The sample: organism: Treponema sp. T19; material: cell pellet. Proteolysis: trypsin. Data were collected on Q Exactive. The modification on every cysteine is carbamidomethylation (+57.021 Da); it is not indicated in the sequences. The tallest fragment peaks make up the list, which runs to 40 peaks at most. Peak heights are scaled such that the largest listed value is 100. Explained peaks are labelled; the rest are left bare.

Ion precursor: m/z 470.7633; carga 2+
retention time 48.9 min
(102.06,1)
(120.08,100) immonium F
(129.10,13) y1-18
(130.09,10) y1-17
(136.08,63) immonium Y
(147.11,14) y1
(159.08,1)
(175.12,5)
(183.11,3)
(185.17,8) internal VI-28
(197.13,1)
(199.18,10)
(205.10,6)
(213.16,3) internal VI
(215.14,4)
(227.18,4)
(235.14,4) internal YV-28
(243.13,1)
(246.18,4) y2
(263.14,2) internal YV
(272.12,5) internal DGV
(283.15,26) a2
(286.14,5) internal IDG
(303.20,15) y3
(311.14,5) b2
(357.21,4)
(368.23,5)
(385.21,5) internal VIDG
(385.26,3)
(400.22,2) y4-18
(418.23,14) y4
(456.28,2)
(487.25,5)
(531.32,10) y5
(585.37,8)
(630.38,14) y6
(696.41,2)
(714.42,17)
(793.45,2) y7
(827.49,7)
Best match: FYVIDGVK 0.99
Modifications: none
Molecular formula: C46H69N9O12
Monoisotopic mass: 939.5066 Da
Mass error: +5.8 ppm
Cleavages seen: 7 of 7
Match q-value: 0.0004